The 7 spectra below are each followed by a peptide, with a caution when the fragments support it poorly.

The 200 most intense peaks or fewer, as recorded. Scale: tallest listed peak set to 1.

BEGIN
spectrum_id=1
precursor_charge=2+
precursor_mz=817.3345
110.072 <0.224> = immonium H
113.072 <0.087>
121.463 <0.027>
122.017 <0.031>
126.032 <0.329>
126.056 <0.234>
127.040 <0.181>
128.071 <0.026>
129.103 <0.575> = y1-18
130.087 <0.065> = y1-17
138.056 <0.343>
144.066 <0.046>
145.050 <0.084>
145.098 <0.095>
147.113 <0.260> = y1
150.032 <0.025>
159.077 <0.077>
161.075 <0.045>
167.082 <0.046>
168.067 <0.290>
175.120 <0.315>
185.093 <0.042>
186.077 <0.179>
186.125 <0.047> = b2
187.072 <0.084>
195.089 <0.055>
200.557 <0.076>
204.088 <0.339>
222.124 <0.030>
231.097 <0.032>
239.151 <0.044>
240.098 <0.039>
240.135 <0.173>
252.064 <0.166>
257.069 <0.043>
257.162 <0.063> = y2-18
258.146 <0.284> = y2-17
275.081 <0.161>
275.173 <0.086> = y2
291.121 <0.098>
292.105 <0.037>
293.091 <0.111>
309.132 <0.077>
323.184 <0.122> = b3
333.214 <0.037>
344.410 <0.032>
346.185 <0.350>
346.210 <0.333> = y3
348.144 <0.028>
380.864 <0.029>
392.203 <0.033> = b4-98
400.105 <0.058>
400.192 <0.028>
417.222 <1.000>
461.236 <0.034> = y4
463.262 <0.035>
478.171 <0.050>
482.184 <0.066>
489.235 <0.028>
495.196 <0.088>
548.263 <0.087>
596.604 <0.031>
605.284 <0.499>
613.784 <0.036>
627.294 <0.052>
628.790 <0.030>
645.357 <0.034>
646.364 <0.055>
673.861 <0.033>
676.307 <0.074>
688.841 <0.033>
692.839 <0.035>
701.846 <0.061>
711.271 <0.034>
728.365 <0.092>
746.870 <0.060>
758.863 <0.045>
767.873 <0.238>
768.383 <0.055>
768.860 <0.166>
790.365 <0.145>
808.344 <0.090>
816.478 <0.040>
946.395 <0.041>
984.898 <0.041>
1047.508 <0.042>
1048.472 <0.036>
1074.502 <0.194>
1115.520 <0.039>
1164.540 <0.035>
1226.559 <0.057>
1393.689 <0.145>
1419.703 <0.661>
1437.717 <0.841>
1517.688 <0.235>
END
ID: KGHS[Phospho]QSS[Phospho]TSLDAQK 0.15; or KGHS[Phospho]QS[Phospho]STSLDAQK 0.15; or KGHS[Phospho]QSSTS[Phospho]LDAQK 0.15; or KGHSQS[Phospho]S[Phospho]TSLDAQK 0.10
Positional isomers that this scan does not fully resolve.

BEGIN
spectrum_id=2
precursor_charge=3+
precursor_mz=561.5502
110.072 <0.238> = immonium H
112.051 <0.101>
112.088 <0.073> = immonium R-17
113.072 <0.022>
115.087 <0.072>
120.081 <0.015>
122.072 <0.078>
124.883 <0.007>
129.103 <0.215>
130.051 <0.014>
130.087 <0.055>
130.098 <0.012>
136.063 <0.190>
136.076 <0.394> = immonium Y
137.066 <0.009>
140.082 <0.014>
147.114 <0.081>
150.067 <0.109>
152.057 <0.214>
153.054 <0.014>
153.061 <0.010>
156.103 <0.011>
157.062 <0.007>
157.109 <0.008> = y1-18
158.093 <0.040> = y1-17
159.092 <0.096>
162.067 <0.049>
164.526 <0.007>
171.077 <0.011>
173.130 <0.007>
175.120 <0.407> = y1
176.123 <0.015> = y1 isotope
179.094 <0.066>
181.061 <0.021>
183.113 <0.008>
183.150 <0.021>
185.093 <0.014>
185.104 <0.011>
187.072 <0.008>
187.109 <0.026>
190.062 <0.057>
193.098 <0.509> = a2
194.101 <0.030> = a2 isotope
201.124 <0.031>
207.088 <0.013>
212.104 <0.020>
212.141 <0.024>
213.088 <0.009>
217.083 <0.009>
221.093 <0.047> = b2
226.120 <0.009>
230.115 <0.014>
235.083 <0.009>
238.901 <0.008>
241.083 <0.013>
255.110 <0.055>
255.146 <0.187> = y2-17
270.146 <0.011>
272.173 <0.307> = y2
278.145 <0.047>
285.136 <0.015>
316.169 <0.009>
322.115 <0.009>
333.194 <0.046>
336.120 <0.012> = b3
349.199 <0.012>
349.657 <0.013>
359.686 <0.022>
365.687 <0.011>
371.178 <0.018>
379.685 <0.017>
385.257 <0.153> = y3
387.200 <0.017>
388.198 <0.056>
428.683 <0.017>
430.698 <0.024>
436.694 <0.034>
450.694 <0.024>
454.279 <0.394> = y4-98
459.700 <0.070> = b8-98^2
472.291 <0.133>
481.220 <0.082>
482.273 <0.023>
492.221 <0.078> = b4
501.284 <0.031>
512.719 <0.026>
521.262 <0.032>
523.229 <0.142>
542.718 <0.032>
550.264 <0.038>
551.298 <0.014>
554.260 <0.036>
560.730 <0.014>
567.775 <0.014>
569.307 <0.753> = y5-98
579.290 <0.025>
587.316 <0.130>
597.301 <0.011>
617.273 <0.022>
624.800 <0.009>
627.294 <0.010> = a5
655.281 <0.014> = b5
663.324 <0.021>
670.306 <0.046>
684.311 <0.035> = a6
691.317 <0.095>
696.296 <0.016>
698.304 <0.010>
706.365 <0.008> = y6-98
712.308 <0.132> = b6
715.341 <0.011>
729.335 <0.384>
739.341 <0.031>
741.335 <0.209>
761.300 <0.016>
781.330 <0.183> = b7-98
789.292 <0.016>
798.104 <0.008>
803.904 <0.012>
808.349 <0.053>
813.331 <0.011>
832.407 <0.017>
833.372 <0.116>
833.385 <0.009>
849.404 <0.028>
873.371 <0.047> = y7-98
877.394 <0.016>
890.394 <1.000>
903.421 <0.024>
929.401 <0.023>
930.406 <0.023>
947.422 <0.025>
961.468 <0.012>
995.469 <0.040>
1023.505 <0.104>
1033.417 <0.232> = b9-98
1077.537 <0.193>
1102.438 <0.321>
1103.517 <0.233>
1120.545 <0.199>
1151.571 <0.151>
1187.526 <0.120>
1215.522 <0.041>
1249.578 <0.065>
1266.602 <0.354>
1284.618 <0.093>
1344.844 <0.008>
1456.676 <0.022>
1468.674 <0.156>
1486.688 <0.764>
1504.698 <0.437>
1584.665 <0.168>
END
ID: GYDRYGS[Phospho]HDS[Phospho]LPR 0.99
PTMs: phosphorylation on S7 and phosphorylation on S10

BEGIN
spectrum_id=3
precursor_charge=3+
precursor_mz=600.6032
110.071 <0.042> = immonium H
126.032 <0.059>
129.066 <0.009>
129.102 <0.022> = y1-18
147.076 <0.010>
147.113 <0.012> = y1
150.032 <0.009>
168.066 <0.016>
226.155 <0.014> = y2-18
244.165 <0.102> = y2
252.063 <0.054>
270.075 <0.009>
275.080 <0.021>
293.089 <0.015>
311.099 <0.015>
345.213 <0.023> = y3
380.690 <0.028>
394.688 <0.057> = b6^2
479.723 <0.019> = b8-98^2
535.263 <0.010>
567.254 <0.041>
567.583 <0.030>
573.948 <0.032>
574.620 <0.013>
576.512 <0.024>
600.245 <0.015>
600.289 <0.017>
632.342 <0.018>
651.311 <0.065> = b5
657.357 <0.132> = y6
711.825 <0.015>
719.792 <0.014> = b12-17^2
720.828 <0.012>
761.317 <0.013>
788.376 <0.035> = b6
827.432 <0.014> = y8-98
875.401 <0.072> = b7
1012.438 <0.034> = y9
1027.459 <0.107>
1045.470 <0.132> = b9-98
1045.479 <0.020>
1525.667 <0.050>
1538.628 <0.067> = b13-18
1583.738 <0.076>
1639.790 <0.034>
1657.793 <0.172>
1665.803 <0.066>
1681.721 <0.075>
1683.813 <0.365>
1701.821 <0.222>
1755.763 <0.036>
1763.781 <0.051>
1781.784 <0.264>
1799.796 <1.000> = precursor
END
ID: RYETTHST[Phospho]SPSQTPK 0.55; or RYETTHSTS[Phospho]PSQTPK 0.40
Positional isomers that this scan does not fully resolve.

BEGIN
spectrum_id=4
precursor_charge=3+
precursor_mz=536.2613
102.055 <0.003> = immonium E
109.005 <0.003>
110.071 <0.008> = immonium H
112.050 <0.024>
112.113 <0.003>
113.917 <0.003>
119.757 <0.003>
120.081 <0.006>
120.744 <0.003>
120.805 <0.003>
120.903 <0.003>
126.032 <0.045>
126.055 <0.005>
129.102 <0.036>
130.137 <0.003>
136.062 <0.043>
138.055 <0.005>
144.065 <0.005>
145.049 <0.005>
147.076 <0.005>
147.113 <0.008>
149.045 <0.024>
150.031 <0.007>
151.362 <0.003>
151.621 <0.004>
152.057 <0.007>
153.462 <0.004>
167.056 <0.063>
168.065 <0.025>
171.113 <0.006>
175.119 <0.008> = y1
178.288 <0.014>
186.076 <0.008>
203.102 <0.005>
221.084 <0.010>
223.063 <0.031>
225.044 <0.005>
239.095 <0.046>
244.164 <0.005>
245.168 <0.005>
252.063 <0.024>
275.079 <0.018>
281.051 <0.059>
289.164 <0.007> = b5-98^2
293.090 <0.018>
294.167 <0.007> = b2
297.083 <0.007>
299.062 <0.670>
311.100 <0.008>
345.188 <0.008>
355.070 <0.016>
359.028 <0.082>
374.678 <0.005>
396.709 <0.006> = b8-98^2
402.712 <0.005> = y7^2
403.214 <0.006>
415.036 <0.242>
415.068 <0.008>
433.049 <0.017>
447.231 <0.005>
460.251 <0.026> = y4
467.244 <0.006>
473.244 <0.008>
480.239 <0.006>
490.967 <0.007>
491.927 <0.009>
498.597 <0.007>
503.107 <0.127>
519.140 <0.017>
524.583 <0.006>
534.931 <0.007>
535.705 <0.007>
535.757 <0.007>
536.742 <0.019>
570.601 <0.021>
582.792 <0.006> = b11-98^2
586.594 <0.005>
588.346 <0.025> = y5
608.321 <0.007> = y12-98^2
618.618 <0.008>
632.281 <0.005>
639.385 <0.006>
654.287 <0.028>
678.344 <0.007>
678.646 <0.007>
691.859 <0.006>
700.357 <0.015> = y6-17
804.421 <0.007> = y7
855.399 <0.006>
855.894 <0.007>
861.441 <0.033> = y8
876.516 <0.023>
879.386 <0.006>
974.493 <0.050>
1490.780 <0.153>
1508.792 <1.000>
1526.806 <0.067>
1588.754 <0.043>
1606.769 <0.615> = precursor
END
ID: HRLS[Phospho]TAGSEKDLGR 0.40; or HRLST[Phospho]AGSEKDLGR 0.20
Positional isomers that this scan does not fully resolve.

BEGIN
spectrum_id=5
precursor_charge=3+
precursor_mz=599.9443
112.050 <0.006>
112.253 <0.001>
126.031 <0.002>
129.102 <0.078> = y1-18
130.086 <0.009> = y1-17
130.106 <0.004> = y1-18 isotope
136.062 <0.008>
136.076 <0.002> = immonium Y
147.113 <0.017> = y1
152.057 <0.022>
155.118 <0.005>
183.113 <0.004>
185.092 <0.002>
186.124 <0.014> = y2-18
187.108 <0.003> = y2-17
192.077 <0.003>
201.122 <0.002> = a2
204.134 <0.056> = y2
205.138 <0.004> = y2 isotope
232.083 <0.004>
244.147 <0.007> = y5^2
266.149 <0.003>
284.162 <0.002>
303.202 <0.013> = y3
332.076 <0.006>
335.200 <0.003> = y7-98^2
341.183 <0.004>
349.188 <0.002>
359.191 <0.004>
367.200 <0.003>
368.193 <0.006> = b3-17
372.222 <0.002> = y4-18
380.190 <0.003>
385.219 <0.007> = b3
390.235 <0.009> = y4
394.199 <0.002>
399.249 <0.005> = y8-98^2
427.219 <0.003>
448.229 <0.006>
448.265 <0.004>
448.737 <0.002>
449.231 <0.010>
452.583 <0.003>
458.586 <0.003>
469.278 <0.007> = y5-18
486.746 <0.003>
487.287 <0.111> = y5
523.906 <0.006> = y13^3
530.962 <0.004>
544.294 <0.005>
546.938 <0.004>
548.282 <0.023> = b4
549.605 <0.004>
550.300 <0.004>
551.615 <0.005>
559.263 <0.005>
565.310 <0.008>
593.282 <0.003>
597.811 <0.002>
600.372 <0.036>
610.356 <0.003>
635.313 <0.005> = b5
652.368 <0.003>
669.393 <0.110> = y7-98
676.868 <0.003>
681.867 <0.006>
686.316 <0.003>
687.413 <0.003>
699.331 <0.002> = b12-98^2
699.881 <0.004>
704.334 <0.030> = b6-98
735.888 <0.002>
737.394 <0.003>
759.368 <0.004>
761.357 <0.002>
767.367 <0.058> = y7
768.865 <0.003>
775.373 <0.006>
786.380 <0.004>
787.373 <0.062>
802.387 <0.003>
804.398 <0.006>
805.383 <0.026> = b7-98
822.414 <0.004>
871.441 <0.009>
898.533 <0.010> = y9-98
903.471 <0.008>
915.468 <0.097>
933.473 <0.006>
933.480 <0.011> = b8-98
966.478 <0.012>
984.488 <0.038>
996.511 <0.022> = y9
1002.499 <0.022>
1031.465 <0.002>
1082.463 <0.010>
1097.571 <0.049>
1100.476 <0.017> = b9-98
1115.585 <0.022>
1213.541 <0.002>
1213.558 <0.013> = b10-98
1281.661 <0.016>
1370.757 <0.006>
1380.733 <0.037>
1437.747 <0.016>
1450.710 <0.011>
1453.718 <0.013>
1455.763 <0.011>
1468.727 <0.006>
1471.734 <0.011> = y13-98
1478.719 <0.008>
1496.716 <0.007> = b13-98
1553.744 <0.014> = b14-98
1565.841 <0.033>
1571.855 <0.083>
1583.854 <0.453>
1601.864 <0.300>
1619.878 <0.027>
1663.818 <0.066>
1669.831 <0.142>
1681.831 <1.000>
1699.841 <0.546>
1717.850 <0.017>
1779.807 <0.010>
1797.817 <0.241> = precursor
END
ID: LDRYSS[Phospho]TKS[Phospho]LPSVGK 0.45; or LDRYS[Phospho]STKS[Phospho]LPSVGK 0.40
Positional isomers that this scan does not fully resolve.

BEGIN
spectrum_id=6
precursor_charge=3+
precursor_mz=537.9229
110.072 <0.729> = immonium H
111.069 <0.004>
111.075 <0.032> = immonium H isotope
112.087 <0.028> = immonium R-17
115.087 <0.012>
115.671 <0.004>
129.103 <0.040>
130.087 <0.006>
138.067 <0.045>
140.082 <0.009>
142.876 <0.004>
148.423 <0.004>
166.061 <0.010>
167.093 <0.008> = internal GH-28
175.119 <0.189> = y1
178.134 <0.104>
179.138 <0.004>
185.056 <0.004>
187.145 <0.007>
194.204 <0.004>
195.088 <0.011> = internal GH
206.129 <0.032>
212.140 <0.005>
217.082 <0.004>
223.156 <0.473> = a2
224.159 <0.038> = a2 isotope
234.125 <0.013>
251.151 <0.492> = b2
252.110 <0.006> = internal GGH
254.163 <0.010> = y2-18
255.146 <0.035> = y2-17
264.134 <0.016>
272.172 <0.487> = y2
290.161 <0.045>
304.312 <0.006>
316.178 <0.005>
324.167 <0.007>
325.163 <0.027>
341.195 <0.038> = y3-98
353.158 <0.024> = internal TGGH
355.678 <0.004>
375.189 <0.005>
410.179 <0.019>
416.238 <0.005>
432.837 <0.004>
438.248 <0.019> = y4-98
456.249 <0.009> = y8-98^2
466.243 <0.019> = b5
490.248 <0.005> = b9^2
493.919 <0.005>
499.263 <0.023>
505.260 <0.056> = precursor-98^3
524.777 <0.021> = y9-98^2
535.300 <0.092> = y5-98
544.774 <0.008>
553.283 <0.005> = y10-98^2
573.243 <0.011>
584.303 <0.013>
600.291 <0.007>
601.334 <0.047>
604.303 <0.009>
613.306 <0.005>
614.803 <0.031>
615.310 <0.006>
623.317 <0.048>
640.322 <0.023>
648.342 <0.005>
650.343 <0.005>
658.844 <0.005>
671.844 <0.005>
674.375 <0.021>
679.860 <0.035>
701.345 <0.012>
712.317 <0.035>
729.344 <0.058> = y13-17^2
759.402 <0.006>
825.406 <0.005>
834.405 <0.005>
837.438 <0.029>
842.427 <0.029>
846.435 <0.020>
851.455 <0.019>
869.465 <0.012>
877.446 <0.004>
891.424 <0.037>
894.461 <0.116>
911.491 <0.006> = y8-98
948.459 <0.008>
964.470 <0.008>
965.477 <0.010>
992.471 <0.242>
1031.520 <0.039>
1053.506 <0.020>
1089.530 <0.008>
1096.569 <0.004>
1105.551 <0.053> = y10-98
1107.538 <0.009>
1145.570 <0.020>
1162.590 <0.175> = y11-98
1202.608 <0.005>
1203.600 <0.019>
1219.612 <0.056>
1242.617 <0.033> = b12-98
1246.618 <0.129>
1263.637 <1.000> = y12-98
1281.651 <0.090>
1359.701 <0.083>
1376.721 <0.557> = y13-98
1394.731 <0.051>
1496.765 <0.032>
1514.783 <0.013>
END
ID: HLTGGHGYRPPS[Phospho]PR 0.99
PTMs: phosphorylation on S12

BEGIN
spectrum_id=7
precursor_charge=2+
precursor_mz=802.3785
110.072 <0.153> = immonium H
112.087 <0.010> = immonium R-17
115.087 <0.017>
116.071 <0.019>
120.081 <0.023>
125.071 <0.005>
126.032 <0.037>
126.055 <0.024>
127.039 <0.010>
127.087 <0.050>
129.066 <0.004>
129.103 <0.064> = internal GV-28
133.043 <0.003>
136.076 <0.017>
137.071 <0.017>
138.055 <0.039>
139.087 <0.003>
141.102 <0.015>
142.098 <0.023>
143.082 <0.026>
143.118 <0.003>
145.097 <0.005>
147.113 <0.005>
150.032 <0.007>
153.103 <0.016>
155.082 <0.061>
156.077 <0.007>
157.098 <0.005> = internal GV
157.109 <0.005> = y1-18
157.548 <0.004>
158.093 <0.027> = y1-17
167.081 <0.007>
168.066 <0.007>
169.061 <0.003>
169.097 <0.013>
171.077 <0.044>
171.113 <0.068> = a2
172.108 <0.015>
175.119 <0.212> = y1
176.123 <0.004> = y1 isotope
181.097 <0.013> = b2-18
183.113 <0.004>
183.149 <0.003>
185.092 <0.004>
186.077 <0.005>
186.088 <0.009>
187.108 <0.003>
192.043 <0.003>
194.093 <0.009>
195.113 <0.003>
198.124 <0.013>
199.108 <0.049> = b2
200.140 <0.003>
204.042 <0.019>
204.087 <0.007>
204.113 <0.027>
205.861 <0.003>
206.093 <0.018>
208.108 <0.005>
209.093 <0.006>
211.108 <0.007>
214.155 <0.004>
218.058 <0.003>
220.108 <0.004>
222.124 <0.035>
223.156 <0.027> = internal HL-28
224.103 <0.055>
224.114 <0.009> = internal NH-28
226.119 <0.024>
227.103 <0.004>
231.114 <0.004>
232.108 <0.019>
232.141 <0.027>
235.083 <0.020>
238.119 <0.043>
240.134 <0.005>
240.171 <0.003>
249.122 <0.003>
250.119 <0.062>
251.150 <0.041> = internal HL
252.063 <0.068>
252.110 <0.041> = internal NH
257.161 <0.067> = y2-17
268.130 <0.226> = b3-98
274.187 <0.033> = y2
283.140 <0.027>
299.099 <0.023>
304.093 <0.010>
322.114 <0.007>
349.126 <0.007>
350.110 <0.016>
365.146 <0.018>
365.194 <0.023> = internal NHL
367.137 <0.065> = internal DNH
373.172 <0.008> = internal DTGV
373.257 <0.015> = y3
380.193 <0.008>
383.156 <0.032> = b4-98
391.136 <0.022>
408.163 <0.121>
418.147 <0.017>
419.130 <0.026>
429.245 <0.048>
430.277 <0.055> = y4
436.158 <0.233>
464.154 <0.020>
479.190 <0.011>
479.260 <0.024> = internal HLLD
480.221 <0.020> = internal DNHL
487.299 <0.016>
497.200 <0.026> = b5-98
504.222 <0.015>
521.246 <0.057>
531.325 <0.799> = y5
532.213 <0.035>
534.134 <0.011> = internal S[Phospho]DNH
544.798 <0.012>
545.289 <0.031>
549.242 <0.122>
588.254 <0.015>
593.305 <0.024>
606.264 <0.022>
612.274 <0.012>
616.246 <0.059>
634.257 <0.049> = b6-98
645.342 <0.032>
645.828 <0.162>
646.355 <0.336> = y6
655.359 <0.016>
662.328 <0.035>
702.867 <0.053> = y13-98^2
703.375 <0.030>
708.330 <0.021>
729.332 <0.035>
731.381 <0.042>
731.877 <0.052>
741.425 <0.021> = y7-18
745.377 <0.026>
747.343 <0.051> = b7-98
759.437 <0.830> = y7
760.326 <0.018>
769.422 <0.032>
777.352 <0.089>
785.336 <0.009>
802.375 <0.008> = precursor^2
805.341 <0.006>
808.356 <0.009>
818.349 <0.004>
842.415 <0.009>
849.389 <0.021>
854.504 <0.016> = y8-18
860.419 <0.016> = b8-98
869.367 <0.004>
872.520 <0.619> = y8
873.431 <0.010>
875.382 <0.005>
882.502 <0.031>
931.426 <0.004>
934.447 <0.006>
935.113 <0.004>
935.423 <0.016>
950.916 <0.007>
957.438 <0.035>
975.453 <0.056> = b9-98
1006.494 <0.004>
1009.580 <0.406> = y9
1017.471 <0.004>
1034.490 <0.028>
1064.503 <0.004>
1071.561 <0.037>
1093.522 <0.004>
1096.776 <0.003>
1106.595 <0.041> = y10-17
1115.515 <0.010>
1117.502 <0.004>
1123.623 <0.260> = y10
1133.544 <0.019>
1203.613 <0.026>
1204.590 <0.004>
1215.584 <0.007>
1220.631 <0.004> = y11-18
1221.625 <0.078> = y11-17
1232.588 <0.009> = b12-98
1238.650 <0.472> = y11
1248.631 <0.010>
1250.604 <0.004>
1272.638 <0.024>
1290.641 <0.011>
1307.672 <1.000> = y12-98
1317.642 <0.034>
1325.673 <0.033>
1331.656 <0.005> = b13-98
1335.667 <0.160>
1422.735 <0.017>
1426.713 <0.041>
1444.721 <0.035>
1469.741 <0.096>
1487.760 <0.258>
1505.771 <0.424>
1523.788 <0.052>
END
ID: TPS[Phospho]DNHLLDTGVVR 0.98
PTMs: phosphorylation on S3

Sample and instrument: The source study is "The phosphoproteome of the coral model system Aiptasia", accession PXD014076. Organism(s): Exaiptasia diaphana. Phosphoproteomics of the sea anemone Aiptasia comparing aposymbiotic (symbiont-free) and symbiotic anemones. The digesting enzyme was trypsin. Peaks come from MaxQuant's processed lists, in which most multiply charged fragments are given as 1+.